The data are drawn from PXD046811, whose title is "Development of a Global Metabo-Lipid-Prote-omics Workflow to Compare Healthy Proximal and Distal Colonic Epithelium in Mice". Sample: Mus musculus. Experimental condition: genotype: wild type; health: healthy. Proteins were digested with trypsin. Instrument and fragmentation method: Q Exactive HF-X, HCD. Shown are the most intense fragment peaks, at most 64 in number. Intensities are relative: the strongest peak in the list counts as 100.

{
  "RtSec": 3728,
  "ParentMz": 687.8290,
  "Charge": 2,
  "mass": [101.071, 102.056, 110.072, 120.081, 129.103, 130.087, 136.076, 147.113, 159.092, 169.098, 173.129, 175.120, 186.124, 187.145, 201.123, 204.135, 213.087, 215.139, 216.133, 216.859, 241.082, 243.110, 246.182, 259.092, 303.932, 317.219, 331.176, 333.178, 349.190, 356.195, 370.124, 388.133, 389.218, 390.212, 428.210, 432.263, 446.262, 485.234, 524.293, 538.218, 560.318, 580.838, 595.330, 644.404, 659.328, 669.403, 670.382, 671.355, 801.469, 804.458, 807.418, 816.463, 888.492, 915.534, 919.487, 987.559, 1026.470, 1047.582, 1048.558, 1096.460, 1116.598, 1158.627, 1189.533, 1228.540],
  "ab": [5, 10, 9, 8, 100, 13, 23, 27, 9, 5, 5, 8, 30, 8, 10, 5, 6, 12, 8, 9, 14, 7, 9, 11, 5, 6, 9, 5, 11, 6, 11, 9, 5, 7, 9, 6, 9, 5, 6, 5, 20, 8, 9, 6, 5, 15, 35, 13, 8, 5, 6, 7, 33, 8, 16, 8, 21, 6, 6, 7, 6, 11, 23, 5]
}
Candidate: GKYGC[+57.0215]VDYWVK, 99%
Mods: carbamidomethylation on C5; Molecular formula: C64H91N15O17S; Cleavages seen: 8 of 10; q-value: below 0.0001; Source protein: Thioredoxin-interacting protein (Txnip, Q8BG60); Protein positions: 117-127; Species: Mus musculus; Order not fixed by the main ion series: C5-D7
Ions assigned: 129.103 = y1-H2O, 130.087 = y1-NH3, 136.076 = imm Y, 147.113 = y1, 159.092 = imm W, 169.098 = b2-NH3, 186.124 = b2, 246.182 = y2, 331.176 = b3-H2O, 349.190 = b3, 432.263 = y3, 485.234 = y7²⁺, 595.330 = y4, 659.328 = y10²⁺, 1026.470 = y8, 1189.533 = y9, 1228.540 = b10
Probable second peptide in the scan: EEEVSLQGINTR (2+, m/z 687.85): 175.120 = y1, 259.092 = b2, 388.133 = b3, 390.212 = y3, 560.318 = y5, 888.492 = y8, 987.559 = y9, 1116.598 = y10